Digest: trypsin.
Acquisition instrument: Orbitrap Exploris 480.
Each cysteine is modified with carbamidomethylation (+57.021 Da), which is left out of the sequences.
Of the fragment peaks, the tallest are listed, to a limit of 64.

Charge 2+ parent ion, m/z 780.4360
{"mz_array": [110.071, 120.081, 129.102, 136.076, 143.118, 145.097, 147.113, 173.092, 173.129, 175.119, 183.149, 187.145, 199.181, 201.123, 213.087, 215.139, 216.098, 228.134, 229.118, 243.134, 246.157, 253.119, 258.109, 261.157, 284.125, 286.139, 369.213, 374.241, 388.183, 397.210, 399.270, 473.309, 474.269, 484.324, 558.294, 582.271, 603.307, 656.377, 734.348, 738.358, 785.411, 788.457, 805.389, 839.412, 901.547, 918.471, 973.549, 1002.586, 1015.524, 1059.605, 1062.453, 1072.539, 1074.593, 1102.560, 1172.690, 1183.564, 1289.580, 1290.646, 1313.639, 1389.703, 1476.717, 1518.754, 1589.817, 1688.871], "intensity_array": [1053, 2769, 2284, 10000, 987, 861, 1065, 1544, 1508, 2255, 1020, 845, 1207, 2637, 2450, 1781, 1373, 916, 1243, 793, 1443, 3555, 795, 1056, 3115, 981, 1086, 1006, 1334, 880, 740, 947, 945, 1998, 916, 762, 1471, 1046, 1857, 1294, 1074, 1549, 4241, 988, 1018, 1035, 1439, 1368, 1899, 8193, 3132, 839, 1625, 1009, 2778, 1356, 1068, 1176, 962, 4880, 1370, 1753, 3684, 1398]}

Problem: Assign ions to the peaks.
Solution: y1-H2O (129.102) | a2 (145.097) | y1 (147.113) | b2 (173.092) | y2 (261.157) | y3 (374.241) | b4 (388.183) | y4 (473.309) | b6 (558.294) | y7 (788.457) | y8 (901.547) | y9 (1002.586) | y10 (1059.605) | y11 (1172.690)

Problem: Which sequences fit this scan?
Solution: ATSQIGTLSDIVLNK (confidence 0.99)

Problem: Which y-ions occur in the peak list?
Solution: y1, y2, y3, y4, y7, y8, y9, y10 and y11.

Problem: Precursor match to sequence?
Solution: Calculation gives m/z 780.4356, hence an error of +0.5 ppm.

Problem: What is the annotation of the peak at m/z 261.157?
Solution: At m/z 261.157: y2, corresponding to the last 2 residues (NK), charge 1+.